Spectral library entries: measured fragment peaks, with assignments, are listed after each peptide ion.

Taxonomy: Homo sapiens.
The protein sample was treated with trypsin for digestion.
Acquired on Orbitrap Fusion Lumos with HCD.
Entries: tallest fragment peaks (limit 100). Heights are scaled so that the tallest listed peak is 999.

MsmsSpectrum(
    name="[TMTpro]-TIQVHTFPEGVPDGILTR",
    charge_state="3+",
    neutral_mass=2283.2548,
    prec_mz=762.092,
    peak_mz=[110.071,120.081,136.076,156.077,175.119,178.406,178.412,193.108,209.139,212.393,221.103,227.102,230.170,233.180,237.134,239.114,259.140,284.124,305.214,323.225,324.206,355.198,383.193,404.283,406.263,418.299,428.272,442.270,451.321,469.791,470.780,478.797,483.788,492.794,502.267,519.347,530.317,543.326,548.372,552.331,557.323,559.356,559.388,564.410,566.328,570.334,577.314,614.858,619.411,647.405,679.876,699.382,707.886,718.478,743.929,745.474,746.474,753.384,756.087,756.423,771.436,780.478,855.541,870.502,883.532,927.525,929.497,949.019,979.513,984.580,1056.569,1062.568,1065.072,1113.640,1118.594,1131.645,1135.605,1136.605,1153.620,1154.722,1283.683,1300.689,1301.692,1363.750,1366.747,1367.754,1369.762,1383.733,1384.729,1401.735,1453.952,1520.782,1521.786,1538.799,1539.800,1587.486,1821.838,1886.543,1886.776,1887.967],
    I=[500,49,49,30,89,999,547,29,23,24,58,46,97,36,30,84,25,76,61,79,72,116,106,61,84,39,187,370,175,69,167,115,554,379,23,150,51,126,44,87,169,606,35,26,60,38,28,26,28,581,26,26,34,91,29,35,727,30,29,204,399,34,26,37,59,169,29,27,23,32,94,33,58,28,25,28,29,35,969,37,47,251,282,59,39,46,38,25,26,246,23,27,31,43,97,24,83,35,36,31],
    annotation=["immonium H","immonium F","","","y1","","","","int VH-CO","","int HT-H2O","int PE","","","int VH","int HT","y2-NH3","int PEG","intact tag","","","","int PEGV","","b1","","","b5++","","","","","b6-H2O++","b6++","","b2","","","","","b7-H2O++","y5","","","b7++","","y11++","b8++","a3","b3","","","b10++","a4","","","b4","","parent-H2O+++","parent-NH3+++","y7","","a5","y8","b5","y9","","","","b6","y10","","","b7-H2O","","b7","y11-H2O","y11-NH3","y11","","","y12","y12 isotope","","","","","y13-H2O","y13-H2O isotope","y13","","y14-H2O","y14-H2O isotope","y14","","","","","",""]
)
Match probability: 99%

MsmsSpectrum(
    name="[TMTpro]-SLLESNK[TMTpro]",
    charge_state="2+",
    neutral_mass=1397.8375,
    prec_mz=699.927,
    peak_mz=[137.522,137.633,137.968,138.079,138.190,138.302,138.306,173.149,175.156,176.160,178.405,178.412,179.169,230.170,232.177,233.180,244.129,248.194,305.214,362.237,364.252,374.235,388.289,392.247,404.284,451.321,475.320,476.323,477.336,487.320,505.331,539.327,548.336,565.363,588.404,590.420,618.415,620.299,622.370,634.383,638.384,652.395,677.416,690.922,719.463,734.385,739.440,747.458,763.427,781.438,816.477,834.489,877.505,894.521,920.536,930.523,934.499,938.510,939.529,948.533,949.519,965.563,966.543,994.595,995.595,1005.535,1007.606,1014.563,1078.569,1084.592,1088.612,1094.638,1148.667,1149.648,1151.668,1165.683,1166.671,1169.681,1202.673,1208.687,1212.697,1218.709,1219.698,1220.691,1223.701,1224.701,1225.707,1226.705,1236.719,1237.712,1238.709,1241.604,1241.719,1242.723,1243.727,1265.707,1267.706,1268.704,1270.713,1271.721],
    I=[25,16,20,22,31,25,18,27,16,17,271,250,33,290,65,114,28,29,211,15,35,30,104,347,42,235,31,33,86,46,341,15,18,153,18,85,402,22,18,18,19,467,44,127,44,27,16,461,46,344,19,176,19,271,25,28,15,20,16,185,102,36,141,21,32,28,186,16,16,17,19,209,16,16,19,33,115,210,20,34,22,33,87,158,73,90,112,154,389,887,989,22,704,778,999,16,30,33,18,29],
    annotation=["","","","","","","","","","","","","","","","","","","intact tag","","a1","","","b1","","y1","","","a2","b2-H2O","b2","","y2-NH3","y2","","a3","b3","","","y3-H2O","","y3","","parent-H2O++","a4","","","b4","y4-H2O","y4","b5-H2O","b5","","y5","a6","b6-H2O","","","","b6","","","","","","","y6","","","","","","","","","","","","","","","","","","","","","","","","","","","","","","","","",""]
)
Match probability: 99%